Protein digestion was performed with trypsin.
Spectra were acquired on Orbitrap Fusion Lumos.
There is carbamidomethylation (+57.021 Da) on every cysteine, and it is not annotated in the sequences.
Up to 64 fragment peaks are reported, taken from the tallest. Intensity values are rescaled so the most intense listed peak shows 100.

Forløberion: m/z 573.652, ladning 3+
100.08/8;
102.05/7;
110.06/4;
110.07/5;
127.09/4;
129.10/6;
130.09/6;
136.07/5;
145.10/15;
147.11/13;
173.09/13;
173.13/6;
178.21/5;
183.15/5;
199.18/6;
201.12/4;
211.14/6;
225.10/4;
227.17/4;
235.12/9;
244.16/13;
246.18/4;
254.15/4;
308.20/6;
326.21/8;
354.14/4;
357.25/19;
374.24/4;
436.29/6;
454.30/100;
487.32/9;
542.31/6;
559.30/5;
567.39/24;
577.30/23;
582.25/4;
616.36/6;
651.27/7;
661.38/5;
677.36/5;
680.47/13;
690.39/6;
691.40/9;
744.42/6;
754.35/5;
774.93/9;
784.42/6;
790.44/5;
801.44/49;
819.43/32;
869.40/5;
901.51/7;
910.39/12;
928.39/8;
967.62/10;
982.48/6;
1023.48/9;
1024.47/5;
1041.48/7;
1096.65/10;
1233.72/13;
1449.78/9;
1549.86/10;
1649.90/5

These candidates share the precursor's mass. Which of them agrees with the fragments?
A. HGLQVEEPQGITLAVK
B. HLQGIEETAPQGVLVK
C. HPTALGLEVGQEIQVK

C
b and y ions matched to peaks: 2 for A, 2 for B and 12 for C.

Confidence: high, 99%
Ions assigned:
801.44 → y7
819.43 → b8
577.30 → b6
147.11 → y1
244.16 → y4 2+
487.32 → y4
235.12 → b2
102.05 → imm. E
690.39 → b7
616.36 → y5
129.10 → y1-H2O
784.42 → y7-NH3
744.42 → y6
130.09 → y1-NH3
110.07 → imm. H
559.30 → b6-H2O
374.24 → y3
246.18 → y2